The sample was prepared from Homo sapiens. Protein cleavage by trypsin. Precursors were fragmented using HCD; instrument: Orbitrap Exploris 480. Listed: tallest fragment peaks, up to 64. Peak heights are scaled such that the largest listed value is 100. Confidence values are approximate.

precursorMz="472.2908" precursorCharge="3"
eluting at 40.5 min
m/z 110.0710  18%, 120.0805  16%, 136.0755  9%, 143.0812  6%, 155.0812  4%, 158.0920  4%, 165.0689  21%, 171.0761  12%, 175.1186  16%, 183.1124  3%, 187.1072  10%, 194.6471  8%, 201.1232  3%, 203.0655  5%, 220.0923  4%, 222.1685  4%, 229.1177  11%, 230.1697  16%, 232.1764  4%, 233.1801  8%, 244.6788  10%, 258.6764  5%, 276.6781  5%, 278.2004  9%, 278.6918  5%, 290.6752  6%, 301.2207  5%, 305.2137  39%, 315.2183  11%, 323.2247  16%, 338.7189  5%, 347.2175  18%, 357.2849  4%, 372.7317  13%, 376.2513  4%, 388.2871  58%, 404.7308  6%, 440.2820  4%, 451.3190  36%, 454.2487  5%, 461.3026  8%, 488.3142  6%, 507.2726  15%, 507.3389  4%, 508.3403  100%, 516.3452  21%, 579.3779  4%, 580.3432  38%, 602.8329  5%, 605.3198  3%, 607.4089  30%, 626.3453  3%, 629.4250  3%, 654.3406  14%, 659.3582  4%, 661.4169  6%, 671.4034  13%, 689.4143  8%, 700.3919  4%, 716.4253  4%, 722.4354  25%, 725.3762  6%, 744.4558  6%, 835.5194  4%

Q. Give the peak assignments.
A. b2++ 290.6752, whole tag 305.2137, b3++ 347.2175, b4++ 404.7308, y1 451.3190, y2 508.3403, b2-CH4SO 516.3452, b2 580.3432, y3 607.4089, b3-CH4SO 629.4250, int(K(+304.21)LD) 661.4169, y4 722.4354, b4-CH4SO 744.4558, y5 835.5194

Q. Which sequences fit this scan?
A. M(+15.99)K(+304.21)LDVGK(+304.21)
P(correct): 0.98
Runners-up: n/a

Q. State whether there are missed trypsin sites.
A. 1, on the C-terminal side of K2.